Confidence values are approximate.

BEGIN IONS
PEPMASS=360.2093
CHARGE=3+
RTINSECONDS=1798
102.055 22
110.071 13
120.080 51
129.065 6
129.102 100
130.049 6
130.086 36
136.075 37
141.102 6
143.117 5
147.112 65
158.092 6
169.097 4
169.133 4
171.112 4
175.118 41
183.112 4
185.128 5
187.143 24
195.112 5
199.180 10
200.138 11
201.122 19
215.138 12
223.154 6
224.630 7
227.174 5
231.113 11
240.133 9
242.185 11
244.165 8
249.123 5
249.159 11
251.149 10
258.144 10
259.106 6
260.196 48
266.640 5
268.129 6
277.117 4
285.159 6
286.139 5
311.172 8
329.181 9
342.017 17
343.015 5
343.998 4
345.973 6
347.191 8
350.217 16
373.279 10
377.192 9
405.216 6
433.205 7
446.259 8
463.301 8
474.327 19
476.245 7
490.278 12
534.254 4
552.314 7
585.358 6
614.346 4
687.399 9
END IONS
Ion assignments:
m/z 147.112: y1 +K
m/z 260.196: y2 +L
m/z 373.279: y3 +I
m/z 187.143: y3²⁺
m/z 474.327: y4 +T
m/z 200.138: b2 +AK
m/z 329.181: b3 +E
m/z 476.245: b4 +F
m/z 129.102: y1-H2O
m/z 130.086: y1-NH3
m/z 242.185: y2-H2O
m/z 585.358: y5-H2O
m/z 183.112: b2-NH3
m/z 311.172: b3-H2O
m/z 534.254: int. KEFE
m/z 102.055: imm(E)
m/z 120.080: imm(F)
Possible sequences:
1) AKEFETILK (high, 99%)
Modified residues: none; Theoretical neutral mass: 1077.6070 Da; Cleavages seen: 7 of 8; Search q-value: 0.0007; Measured neutral mass: 1077.606 Da; Order not fixed by the main ion series: A1-K2

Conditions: enzyme=trypsin. Spectrometer: Q Exactive HF.